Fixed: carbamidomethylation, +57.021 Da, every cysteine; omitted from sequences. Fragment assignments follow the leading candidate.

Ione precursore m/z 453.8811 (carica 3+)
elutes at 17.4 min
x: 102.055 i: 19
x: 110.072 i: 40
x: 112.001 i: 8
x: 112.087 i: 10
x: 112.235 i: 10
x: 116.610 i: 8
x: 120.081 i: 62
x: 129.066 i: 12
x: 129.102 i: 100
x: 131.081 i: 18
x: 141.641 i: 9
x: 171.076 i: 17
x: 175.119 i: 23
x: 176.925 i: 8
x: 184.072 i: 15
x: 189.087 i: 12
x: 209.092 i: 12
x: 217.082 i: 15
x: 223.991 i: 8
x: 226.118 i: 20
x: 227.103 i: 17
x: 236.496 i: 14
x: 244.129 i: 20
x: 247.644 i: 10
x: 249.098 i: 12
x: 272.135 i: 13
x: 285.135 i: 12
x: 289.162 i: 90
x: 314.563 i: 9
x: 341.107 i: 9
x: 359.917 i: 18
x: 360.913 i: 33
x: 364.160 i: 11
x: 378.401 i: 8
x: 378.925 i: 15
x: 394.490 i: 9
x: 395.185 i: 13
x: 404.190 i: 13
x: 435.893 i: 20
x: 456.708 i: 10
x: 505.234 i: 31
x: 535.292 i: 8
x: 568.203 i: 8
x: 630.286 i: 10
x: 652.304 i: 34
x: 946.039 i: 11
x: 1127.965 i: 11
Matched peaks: {"immonium E": 102.055, "immonium H": 110.072, "immonium R-NH3": 112.087, "immonium F": 120.081, "y1": 175.119, "a2": 189.087, "b2": 217.082, "y2-NH3": 272.135, "y2": 289.162, "int PEH": 364.160, "y6^2": 395.185, "y3": 404.190, "y4": 505.234, "y5": 652.304}
Sequence: TDKPEHFTDNR (0.99)
Modified residues: none
Chemical formula: C57H86N18O21
Error: -0.0 ppm
Matched intensity: 43%
Backbone bonds with an ion: 7 of 10

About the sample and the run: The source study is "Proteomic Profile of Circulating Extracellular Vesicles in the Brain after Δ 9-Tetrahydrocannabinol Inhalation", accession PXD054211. The sample derives from Rattus norvegicus. Sample details: strain: Wistar; material: cerebrospinal fluid extracellular vesicles; extract: size-exclusion EV isolation, RIPA lysis, tryptic digest. The proteins were cleaved with trypsin. Spectra were acquired on Q Exactive HF-X.